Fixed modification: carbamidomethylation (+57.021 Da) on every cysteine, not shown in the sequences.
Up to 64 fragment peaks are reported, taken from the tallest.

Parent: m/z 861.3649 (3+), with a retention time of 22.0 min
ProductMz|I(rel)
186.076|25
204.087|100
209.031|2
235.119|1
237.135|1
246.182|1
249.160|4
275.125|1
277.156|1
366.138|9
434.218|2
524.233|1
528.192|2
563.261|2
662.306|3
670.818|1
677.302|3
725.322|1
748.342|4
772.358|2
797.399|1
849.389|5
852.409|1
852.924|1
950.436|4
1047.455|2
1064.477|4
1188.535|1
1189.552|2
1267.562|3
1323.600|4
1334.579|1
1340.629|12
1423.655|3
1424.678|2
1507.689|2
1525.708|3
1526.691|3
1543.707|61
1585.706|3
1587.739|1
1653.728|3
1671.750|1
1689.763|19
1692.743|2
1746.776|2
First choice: YINTTANECVR plus an N-glycan of composition HexNAc3Hex3Fuc1 (+1241.454 Da), site not determined (0.90)
Ion assignments:
y3	434.218
y4	563.261
y5	677.302
y6	748.342
y7	849.389
y8	950.436
y9	1064.477
b2	277.156
y9-NH3	1047.455
y9-NH3²⁺	524.233
a2	249.160
oxonium HexNAc-H2O	186.076
oxonium HexNAc	204.087
oxonium HexHexNAc	366.138
oxonium Hex2HexNAc	528.192
Y0²⁺	670.818
Y1²⁺	772.358
Y0	1340.629
Y1	1543.707
Y1+Fuc	1689.763
Y2	1746.776

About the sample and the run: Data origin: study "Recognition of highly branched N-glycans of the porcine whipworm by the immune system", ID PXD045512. Sample: Trichuris suis. SDS-PAGE band excised, reduced, alkylated, in-gel trypsin digestion; nano-LC on Acclaim PepMap C18 (25 cm) with acetonitrile/formic acid gradient; Q Exactive HF Orbitrap, positive mode, top-10 HCD data-dependent acquisition. The protease here was trypsin.